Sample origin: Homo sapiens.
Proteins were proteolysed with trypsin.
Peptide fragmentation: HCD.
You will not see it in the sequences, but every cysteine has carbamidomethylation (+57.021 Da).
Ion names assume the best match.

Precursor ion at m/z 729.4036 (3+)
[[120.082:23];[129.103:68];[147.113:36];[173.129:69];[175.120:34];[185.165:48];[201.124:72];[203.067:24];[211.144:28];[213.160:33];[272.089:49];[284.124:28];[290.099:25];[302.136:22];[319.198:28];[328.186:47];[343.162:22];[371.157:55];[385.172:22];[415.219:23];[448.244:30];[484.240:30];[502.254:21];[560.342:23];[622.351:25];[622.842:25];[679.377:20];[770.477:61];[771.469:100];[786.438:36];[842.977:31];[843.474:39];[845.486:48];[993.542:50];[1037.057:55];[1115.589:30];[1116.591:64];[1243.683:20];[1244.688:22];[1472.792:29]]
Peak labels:
129.103	y1-18
147.113	y1
173.129	a2
185.165	internal-VL-28
201.124	b2
203.067	internal-SD
211.144	internal-PL
213.160	internal-VL
272.089	internal-SDS-18
284.124	internal-DSV-18
290.099	internal-SDS
302.136	internal-DSV
319.198	y3
328.186	internal-LVD
385.172	b4-18
415.219	internal-DSVL
448.244	y4
484.240	b5-18
502.254	b5
622.842	y11^2
679.377	y12^2
771.469	y7
786.438	y14^2
842.977	y15^2
843.474	y15^2 M+1
993.542	y18^2
1037.057	y19^2
1116.591	y10
1244.688	y11
1472.792	y13
Candidate sequences: {"ISDSVLVDIKDTEPLIQ[Deamidated]TAK": "90%"}
Bonds covered: 12 of 19; Protein's organism: Homo sapiens; Observed mass: 2185.189 Da; Order taken from the database: D3-V5, D11-E13, P14-I16, T18-A19